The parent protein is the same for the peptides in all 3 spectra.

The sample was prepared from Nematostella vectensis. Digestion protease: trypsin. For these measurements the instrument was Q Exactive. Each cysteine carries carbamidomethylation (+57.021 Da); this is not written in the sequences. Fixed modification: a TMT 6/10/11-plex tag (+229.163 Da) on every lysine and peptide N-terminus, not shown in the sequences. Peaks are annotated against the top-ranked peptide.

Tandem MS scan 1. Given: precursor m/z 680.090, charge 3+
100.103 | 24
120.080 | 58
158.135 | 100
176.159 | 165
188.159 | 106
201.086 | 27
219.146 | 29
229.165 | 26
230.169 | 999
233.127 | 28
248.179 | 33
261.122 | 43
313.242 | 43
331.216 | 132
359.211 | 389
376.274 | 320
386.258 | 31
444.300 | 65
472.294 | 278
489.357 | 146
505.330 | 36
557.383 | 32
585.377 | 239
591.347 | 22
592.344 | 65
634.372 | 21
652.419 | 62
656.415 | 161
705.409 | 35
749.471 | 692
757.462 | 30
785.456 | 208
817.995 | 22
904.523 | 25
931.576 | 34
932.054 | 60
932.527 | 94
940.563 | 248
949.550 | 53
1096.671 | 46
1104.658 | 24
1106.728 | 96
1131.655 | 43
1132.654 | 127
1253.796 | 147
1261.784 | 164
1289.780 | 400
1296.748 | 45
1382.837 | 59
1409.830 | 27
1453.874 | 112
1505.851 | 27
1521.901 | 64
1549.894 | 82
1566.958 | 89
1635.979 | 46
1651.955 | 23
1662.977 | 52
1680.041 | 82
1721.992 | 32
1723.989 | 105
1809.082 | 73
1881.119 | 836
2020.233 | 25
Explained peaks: 230.169 = intact tag, 749.471 = y4, 1289.780 = b7, 359.211 = b1, 376.274 = y1, 472.294 = b2, 585.377 = b3, 785.456 = b5, 1261.784 = a7, 656.415 = b4, 1253.796 = y6, 489.357 = y2, 331.216 = a1, 1453.874 = y8, 1106.728 = y5, 932.527 = b6, 1566.958 = y9, 1549.894 = b9, 1680.041 = y10, 444.300 = a2, 1521.901 = a9, 652.419 = y3, 1382.837 = y7, 120.080 = immonium F, 1662.977 = b10, 261.122 = int PY, 505.330 = int FK, 705.409 = int AEFK, 557.383 = a3, 757.462 = a5, 233.127 = int PY-CO, 201.086 = int AE, 634.372 = int EFK
Putative peptide: ELLAEFKPYIK (almost certain)

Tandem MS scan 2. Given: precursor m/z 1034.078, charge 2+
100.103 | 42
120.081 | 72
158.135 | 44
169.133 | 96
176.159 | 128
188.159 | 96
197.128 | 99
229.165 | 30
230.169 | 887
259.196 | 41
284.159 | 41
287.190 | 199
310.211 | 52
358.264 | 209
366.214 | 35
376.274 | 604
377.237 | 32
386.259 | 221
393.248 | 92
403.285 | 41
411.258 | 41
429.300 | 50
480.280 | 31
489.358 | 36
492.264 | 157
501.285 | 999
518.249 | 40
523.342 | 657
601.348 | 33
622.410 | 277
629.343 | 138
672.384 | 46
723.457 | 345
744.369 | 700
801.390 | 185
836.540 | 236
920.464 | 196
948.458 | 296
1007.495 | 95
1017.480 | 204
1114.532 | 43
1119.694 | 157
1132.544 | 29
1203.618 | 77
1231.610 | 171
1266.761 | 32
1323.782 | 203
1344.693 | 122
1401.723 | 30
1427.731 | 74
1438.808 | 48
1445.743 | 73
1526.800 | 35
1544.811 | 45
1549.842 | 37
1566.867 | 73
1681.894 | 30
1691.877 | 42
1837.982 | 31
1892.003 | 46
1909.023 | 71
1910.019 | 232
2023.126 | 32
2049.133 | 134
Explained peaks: 501.285 = b3, 230.169 = intact tag, 744.369 = b5, 523.342 = y2, 376.274 = y1, 723.457 = y4, 948.458 = b7, 622.410 = y3, 836.540 = y5, 386.259 = b2, 358.264 = a2, 1017.480 = b8-H2O, 1323.782 = y10, 287.190 = b1, 920.464 = a7, 801.390 = b6, 1231.610 = b10, 1119.694 = y8, 629.343 = b4, 1344.693 = b11, 197.128 = int PV, 169.133 = int PV-CO, 1203.618 = a10, 1427.731 = b12-H2O, 1566.867 = y12, 1445.743 = b12, 120.081 = immonium F, 310.211 = int PVL, 1438.808 = y11, 1544.811 = b13, 1114.532 = b9-H2O, 1691.877 = b14, 259.196 = a1, 411.258 = int PVLT, 284.159 = int SPV, 1549.842 = y12-NH3, 1526.800 = b13-H2O, 601.348 = a4, 1266.761 = y9, 1681.894 = y13, 1132.544 = b9
Putative peptide: GVDQDGFSPVLTVFK (almost certain)

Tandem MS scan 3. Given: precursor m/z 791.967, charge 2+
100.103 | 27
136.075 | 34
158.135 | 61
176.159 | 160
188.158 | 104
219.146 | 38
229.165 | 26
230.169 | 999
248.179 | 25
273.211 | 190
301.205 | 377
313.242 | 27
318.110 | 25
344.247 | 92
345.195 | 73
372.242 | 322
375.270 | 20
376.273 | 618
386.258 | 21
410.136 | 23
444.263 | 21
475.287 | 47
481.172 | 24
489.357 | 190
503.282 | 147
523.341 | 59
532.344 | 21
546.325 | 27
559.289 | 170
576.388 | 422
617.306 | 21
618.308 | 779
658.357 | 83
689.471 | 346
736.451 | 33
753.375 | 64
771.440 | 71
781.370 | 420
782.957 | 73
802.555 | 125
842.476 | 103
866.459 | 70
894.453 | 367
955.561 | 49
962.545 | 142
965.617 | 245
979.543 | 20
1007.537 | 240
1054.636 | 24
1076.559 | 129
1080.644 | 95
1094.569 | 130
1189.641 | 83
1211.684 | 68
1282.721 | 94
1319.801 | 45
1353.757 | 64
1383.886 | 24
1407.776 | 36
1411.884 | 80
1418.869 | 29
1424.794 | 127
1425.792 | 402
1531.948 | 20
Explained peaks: 230.169 = intact tag, 618.308 = b4, 376.273 = y1, 576.388 = y3, 781.370 = b5, 301.205 = b1, 894.453 = b6, 689.471 = y4, 372.242 = b2, 965.617 = y6, 1007.537 = b7, 273.211 = a1, 489.357 = y2, 503.282 = b3, 1094.569 = b8, 1076.559 = b8-H2O, 802.555 = y5, 1080.644 = y7, 1282.721 = y9, 344.247 = a2, 1189.641 = b9-H2O, 782.957 = parent-H2O++, 866.459 = a6, 1211.684 = y8, 753.375 = a5, 475.287 = a3, 136.075 = immonium Y, 318.110 = int AMD, 481.172 = int AMDY, 410.136 = int MDY, 979.543 = a7
Putative peptide: AAMDYILSIK (almost certain)

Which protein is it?
TCTP domain-containing protein (NEMVEDRAFT_v1g132059, A7SUA9).

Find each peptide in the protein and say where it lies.
ELLAEFKPYIK (48-58), AAMDYILSIK (80-89), GVDQDGFSPVLTVFK (123-137).

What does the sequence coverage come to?
24% (36 of 153 residues).